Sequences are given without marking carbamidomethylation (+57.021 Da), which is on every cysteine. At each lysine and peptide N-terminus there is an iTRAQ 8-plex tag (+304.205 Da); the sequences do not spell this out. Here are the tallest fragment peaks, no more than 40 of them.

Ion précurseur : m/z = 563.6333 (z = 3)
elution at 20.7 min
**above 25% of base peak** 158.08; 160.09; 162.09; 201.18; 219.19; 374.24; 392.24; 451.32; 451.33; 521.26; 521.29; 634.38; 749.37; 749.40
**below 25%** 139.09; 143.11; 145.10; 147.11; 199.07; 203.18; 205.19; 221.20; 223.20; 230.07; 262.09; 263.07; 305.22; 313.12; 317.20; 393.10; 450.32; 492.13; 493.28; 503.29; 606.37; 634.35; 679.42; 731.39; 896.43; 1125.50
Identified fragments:
  230.07 int. ND
  263.07 int. DM(ox)
  392.24 b_1
  451.32 y_1
  521.29 b_2
  606.37 a_3
  634.38 b_3
  679.42 y_3
  731.39 b_4-18
  749.40 b_4
  896.43 b_5
  1125.50 b_7
Leading candidate: SEIDM(ox)NDIK
ID confidence: near certain
PTMs: oxidation on M5; Monoisotopic mass: 1687.8912 Da; Precursor mass error: -7.8 ppm; Backbone bonds with an ion: 8 of 8; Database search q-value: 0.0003; Protein's organism: Felis catus; Order not shown by the fragments: none

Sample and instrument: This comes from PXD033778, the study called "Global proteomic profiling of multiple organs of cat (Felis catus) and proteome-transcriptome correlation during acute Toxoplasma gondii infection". Sample source (organism): Felis catus. Proteins were digested with trypsin. Mass spectrometer used: TripleTOF 5600.